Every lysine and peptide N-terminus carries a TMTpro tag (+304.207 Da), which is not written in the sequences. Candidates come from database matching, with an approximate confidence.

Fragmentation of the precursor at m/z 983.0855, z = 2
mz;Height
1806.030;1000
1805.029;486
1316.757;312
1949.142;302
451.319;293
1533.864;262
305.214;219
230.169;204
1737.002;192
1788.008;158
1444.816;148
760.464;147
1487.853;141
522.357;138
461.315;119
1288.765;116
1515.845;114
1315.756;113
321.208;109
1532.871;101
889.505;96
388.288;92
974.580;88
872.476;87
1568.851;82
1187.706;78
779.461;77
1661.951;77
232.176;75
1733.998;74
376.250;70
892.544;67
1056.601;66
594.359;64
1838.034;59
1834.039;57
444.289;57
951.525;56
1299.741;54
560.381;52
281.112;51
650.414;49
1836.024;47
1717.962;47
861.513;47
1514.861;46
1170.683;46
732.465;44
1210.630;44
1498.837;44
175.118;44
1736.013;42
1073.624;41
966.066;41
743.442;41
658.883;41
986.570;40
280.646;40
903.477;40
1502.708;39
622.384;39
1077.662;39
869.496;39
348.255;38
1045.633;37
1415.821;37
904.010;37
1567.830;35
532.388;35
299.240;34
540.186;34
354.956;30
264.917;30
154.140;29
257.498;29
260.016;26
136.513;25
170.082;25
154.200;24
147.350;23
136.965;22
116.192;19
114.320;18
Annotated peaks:
y1 +K	451.319
y2 +A	522.357
y3 +Q	650.414
y4 +E	779.461
y5 +L	892.544
b1 +R	461.315
b2 +V	560.381
b4 +AE	760.464
b5 +E	889.505
b7 +LA	1073.624
b9 +LE	1315.756
b11 +QA	1514.861
y8-H2O	1187.706
y8-H2O^2	594.359
b4-NH3	743.442
b5-NH3	872.476
b7-NH3	1056.601
a2	532.388
a4	732.465
a5	861.513
a7	1045.633
prec-NH3^2	974.580
whole tag	305.214
Best match: RVAEELALEQAK [high, 99%]
Formula: C74[13C]14H151N19[15N]4O26 | Calculated mass: 1964.1552 Da | Error: +0.6 ppm | Share of listed intensity explained: 27% | Protein: MICOS complex subunit Mic19 (Chchd3, Q9CRB9) | Protein positions: 65-76 | Species: Mus musculus | Neutral mass: 1964.156 Da | Stretches of unproven order: A3-E4, L6-A7

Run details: Organism: Mus musculus. Digested with trypsin. Acquisition instrument: Orbitrap Fusion Lumos.